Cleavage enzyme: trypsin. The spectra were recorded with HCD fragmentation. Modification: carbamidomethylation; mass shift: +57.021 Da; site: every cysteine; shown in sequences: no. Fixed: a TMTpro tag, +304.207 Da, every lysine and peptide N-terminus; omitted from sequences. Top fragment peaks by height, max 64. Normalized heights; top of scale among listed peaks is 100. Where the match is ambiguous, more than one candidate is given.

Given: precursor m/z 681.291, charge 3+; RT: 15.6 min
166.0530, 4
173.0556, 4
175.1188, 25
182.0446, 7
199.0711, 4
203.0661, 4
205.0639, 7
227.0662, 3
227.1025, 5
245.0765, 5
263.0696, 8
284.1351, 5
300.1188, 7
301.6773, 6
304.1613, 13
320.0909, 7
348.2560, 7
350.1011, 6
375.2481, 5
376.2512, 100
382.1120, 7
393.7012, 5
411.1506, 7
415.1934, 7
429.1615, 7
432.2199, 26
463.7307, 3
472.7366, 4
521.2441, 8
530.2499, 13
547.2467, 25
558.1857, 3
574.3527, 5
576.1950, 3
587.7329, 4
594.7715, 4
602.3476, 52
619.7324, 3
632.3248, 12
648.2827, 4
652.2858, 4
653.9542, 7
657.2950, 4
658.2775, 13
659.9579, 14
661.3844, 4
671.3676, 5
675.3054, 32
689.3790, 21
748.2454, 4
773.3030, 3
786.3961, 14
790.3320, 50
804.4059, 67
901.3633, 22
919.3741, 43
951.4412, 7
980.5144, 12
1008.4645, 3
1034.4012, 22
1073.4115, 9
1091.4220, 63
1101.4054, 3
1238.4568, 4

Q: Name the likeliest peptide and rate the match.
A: {"APESDM(ox)GDEDQDQER": 0.99}

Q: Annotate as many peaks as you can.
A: 376.25 [b1] | 804.41 [b5] | 1091.42 [y9] | 602.35 [b3] | 790.33 [y6] | 919.37 [y7] | 675.31 [y5] | 432.22 [y3] | 547.25 [y4] | 175.12 [y1] | 1034.40 [y8] | 901.36 [y7-H2O] | 689.38 [b4] | 659.96 [prec-CH4SO³⁺] | 786.40 [b5-H2O] | 658.28 [y5-NH3] | 304.16 [y2] | 1073.41 [y9-H2O] | 263.07 [internal DM(ox)] | 320.09 [internal DM(ox)G] | 951.44 [b6] | 205.06 [internal M(ox)G] | 415.19 [y3-NH3] | 429.16 [internal PESD] | 348.26 [a1] | 350.10 [internal SDM(ox)] | 574.35 [a3] | 671.37 [b4-H2O] | 227.10 [internal PE] | 245.08 [internal DE] | 587.73 [y10-CH4SO²⁺] | 1238.46 [y10] | 657.30 [y5-H2O] | 203.07 [internal SD] | 661.38 [a4] | 173.06 [internal GD] | 576.20 [internal PESDM(ox)] | 773.30 [y6-NH3] | 227.07 [internal DE-H2O] | 1008.46 [b7] | 619.73 [y10²⁺]

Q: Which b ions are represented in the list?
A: b1, b3, b4, b5, b6 and b7.

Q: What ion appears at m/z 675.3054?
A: m/z 675.3054 = y5; the last 5 residues (QDQER), charge 1+.

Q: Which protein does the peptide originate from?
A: Band 4.1-like protein 1 (Epb41l1, Q9Z2H5), residues 575 to 589.

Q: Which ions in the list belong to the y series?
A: y1, y2, y3, y4, y5, y6, y7, y8, y9 and y10.